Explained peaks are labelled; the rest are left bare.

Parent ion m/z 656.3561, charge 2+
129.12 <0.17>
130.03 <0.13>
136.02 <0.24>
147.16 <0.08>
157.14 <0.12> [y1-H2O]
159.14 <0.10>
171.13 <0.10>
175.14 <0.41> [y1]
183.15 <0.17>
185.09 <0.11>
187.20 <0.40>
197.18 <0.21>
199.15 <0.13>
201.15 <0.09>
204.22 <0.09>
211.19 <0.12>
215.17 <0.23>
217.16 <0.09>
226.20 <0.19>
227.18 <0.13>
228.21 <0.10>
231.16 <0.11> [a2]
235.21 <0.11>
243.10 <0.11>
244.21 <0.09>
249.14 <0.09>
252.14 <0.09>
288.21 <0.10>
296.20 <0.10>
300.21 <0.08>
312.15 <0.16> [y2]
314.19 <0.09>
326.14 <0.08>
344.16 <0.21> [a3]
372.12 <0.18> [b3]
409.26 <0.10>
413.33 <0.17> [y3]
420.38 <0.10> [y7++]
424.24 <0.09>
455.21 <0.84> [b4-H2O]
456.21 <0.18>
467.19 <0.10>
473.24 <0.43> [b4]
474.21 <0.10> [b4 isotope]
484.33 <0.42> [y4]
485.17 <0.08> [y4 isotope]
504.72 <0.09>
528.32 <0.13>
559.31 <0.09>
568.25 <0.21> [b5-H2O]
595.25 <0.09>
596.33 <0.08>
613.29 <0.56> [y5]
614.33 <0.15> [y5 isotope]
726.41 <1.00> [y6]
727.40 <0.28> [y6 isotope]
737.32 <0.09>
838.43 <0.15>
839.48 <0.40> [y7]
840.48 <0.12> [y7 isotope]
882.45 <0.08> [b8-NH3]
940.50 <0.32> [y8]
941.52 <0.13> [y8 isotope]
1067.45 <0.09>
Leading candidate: [-17.0265]-QFITILEATHR
Reliability: 0.99
Theoretical neutral mass: 1310.6983 Da
Mass error: -0.5 ppm
Intensity explained: 56%
Bond coverage: 8 of 10
Taxon: Mus musculus
Precursor neutral mass: 1310.698 Da

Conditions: Sample species: Mus musculus. The data come from Orbitrap Fusion Lumos. Fragment masses are of low resolution, good to about 0.5 m/z.